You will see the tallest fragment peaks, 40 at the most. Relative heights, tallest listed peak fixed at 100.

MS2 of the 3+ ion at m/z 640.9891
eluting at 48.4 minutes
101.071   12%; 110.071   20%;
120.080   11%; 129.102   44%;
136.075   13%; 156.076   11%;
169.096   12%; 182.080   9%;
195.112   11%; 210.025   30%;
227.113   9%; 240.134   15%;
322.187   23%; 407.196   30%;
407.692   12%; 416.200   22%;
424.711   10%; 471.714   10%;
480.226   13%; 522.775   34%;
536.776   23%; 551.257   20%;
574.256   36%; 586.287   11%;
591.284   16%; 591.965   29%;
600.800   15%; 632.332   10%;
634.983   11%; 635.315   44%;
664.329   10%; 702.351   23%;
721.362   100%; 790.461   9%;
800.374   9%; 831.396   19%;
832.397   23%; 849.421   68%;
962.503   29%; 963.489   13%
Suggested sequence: SRSNEKEQLQGLNDRF
Chance of being right: 99%
Modified residues: none; Elemental formula: C79H129N27O29; Explained intensity: 64%; Bond coverage: 8 of 15; Protein match: Neurofilament medium polypeptide (NEFM, P07197)
Assigned peaks: imm. Q at 101.071 | imm. F at 120.080 | b2-17 at 227.113 | y2 at 322.187 | b7-18^2 at 407.196 | b7-17^2 at 407.692 | b7^2 at 416.200 | b8-17^2 at 471.714 | b8^2 at 480.226 | b9^2 at 536.776 | y4 at 551.257 | b5 at 574.256 | b10^2 at 600.800 | precursor-18^3 at 634.983 | precursor-17^3 at 635.315 | b6 at 702.351 | y6 at 721.362 | b7 at 831.396 | y7-17 at 832.397 | y7 at 849.421 | y8 at 962.503

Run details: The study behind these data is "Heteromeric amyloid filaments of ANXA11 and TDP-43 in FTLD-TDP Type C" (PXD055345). The sample was taken from Homo sapiens. Protein digestion was performed with chymotrypsin. Note that the data were acquired on Q Exactive Plus with HCD fragmentation.